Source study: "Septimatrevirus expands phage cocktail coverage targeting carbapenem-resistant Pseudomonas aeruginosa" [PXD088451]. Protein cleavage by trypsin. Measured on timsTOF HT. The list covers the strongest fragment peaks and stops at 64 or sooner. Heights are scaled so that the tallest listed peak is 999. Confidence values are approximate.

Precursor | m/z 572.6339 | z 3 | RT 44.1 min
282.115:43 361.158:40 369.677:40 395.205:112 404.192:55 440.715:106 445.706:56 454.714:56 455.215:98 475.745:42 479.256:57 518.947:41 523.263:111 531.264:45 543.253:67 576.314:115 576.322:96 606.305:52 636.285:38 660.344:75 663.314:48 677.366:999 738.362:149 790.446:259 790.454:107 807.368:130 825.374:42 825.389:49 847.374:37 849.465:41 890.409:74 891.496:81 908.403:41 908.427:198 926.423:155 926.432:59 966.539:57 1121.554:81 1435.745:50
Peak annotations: b3 (282.115), b8^2+ (369.677), b4 (395.205), b9-18^2+ (404.192), b10-18^2+ (454.714), b10-17^2+ (455.215), b5 (523.263), y5 (576.314), b6-18 (606.305), y6-17 (660.344), b7-18 (663.314), y6 (677.366), b8 (738.362), y7 (790.446), b9-18 (807.368), b9 (825.389), y8 (891.496), b10-18 (908.427), b10 (926.432)
Call: SGHIQTGGSTITMQVAK, probability 0.99
Modified residues: none; Chemical formula: C71H122N22O25S; Intensity explained: 68%; Backbone bonds with an ion: 8 of 16; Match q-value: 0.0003; Neutral mass: 1714.880 Da; Order not shown by the fragments: S1-H3, T6-G8, M13-K17